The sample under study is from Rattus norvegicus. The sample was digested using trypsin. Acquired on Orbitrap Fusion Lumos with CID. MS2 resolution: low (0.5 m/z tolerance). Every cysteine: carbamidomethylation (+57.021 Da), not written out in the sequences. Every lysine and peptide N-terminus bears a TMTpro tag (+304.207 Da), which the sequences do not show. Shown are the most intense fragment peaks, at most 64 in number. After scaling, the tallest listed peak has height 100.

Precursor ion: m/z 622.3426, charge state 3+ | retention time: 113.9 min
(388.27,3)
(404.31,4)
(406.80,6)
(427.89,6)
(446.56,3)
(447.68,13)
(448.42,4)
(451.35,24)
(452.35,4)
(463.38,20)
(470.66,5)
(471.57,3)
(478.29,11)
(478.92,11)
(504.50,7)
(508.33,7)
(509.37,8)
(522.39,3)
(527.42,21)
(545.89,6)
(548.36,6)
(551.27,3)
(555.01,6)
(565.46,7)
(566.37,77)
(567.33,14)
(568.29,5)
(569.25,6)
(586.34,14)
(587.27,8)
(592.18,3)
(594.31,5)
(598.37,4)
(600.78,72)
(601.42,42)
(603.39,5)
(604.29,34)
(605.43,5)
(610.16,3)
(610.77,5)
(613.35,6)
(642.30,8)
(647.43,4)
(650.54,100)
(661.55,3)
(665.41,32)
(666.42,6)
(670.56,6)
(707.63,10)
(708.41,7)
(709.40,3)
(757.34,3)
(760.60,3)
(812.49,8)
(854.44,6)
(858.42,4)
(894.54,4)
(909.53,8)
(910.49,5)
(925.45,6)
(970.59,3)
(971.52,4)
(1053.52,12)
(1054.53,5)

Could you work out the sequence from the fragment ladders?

Precursor neutral mass is 1864.006 Da (m/z 622.3426, charge state 3+).

y ions, from the C-terminus, starting at water plus a proton (19.018):
y1 451.35: +432.33 = K(+304.21)
y2 566.37: +115.02 = D
y3 665.41: +99.04 = V
y4 812.49: +147.08 = F
MH+ minus the last y ion: 1052.52 = residues not identified by this step

b series (read from the N-terminus; start 1.007, a proton):
b1 404.31: +403.30 = V with the terminal +304.21
b? 854.44: +450.13 = residues not identified by this step
b? 925.45: +71.01 = A
b? 1053.52: +128.07 = Q

That gives V{450.13}AQFVDK; these steps do not settle the rest.

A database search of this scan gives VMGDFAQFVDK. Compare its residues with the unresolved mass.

Gap 450.13 -> MGDF (450.157)
The peptide's calculated mass is 1864.005 Da.

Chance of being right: 99%
Ion assignments: 404.31 b1+, 451.35 y1+, 452.35 y1+ isotope, 463.38 b6++, 527.42 b7++, 548.36 y2-H2O+, 566.37 y2+, 567.33 y2+ isotope, 600.78 b8++, 647.43 y3-H2O+, 650.54 b9++, 665.41 y3+, 666.42 y3+ isotope, 812.49 y4+, 854.44 b5+, 925.45 b6+, 1053.52 b7+, 1054.53 b7+ isotope